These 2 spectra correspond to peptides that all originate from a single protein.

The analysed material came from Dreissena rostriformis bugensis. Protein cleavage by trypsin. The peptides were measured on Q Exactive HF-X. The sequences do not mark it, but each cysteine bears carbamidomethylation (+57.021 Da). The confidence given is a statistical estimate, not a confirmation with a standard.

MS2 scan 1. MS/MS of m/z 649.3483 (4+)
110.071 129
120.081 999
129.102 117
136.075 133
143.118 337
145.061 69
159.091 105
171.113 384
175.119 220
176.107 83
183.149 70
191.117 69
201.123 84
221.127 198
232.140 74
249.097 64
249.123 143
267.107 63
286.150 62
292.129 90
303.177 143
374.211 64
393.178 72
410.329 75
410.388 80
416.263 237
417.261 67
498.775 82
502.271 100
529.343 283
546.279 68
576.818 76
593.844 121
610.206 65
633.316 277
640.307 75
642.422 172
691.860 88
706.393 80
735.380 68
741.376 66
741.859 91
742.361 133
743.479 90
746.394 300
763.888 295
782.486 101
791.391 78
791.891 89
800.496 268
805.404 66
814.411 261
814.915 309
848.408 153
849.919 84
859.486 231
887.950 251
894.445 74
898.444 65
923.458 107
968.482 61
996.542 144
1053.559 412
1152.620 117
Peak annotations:
175.119,y1
303.177,y2
416.263,y3
529.343,y4
642.422,y5
743.479,y6
800.496,y7
996.542,y18^2
145.061,b2
292.129,b3
393.178,b4
741.859,b14^2
791.391,b15^2
848.408,b16^2
286.150,y2-17
782.486,y7-18
968.482,b19-17^2
110.071,imm H
120.081,imm F
136.075,imm Y
742.361,b14^2+i
791.891,b15^2+i
Proposed peptide: SGFTPLHIASHYGNVNVGTLLIQR (99%)
Probable second peptide in the scan: VAFTGSTEVGHLIMQAAGR, 3+, precursor 649.00. Ions: b2 171.113, y2 232.140, y5 502.271, y6 633.316, y7 746.394, y8 859.486, y10 1053.559

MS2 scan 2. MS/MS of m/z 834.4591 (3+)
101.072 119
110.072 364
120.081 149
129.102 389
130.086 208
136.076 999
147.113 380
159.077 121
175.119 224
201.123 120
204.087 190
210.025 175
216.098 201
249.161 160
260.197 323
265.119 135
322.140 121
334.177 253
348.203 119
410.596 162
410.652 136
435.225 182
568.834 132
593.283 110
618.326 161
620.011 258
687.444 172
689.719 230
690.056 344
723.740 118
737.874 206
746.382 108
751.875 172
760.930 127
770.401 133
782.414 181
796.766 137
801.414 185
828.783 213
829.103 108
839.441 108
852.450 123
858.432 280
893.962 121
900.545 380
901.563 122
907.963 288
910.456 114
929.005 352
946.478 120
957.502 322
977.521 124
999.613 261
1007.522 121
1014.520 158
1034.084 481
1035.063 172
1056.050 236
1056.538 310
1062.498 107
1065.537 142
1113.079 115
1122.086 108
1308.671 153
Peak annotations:
147.113,y1
260.197,y2
687.444,y6
900.545,y8
999.613,y9
568.834,y10^2
760.930,y14^2
929.005,y17^2
1034.084,y19^2
796.766,y22^3
334.177,b3
435.225,b4
782.414,b7
1308.671,b12
751.875,b14^2
801.414,b15^2
858.432,b16^2
907.963,b17^2
957.502,b18^2
1014.520,b19^2
129.102,y1-18
130.086,y1-17
1056.050,b20-18^2
1056.538,b20-17^2
1113.079,b21-17^2
828.783,p-17^3
216.098,NT internal
265.119,YT internal
322.140,GYT internal
348.203,PLH internal
101.072,imm Q
110.072,imm H
136.076,imm Y
Proposed peptide: LGYTPLHQAAQQGHVNVVNTLLK (99%)

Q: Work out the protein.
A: Ankyrin (DPMN_032706, A0A9D4RKC4, Dreissena polymorpha).

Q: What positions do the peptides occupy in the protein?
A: SGFTPLHIASHYGNVNVGTLLIQR (210-233), LGYTPLHQAAQQGHVNVVNTLLK (748-770).

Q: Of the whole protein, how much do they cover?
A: The peptides cover 47 of the 1138 residues, i.e. 4%.